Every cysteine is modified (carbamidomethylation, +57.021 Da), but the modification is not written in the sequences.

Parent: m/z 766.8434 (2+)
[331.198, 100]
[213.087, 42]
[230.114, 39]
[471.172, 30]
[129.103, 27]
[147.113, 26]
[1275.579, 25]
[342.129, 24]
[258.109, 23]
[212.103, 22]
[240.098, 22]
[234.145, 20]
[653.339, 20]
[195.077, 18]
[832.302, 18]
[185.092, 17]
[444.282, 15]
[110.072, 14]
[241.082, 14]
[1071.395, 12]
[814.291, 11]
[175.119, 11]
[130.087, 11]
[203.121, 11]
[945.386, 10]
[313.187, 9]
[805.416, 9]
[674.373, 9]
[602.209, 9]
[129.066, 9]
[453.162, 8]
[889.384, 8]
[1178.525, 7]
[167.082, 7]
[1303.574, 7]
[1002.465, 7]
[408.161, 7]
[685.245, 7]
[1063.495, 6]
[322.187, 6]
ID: QEPDEEMTEIPSK [99%]
Mods: none; Mass error: +0.7 ppm; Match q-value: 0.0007; Protein: Cleavage and polyadenylation specificity factor subunit 2 (LOC118275421, A0A9R0DDK4); Taxon: Spodoptera frugiperda
Labelled peaks: y1-H2O at 129.103; y1-NH3 at 130.087; y1 at 147.113; internal PS-H2O at 167.082; internal PS at 185.092; internal PD at 213.087; a2 at 230.114; y2 at 234.145; b2-H2O at 240.098; b2-NH3 at 241.082; b2 at 258.109; y3-H2O at 313.187; y3 at 331.198; internal EPD at 342.129; y4 at 444.282; b4-NH3 at 453.162; internal EPDE at 471.172; internal PDEEM at 602.209; y6 at 674.373; y7 at 805.416; y9 at 1063.495; b9-H2O at 1071.395; y10 at 1178.525; y11 at 1275.579

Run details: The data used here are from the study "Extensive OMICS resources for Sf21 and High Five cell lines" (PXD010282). Species listed for the study: Spodoptera frugiperda and Trichoplusia ni. Recorded for this sample: strain: Sf21; material: cells; extract: tryptic peptides, high pH reversed-phase prefractionated; method: MaxQuant Andromeda peak list, HCD FTMS. Enzymatic digestion was performed using trypsin. These are deconvoluted peaks, so an ion of higher charge, the precursor included, can appear at its 1+ m/z.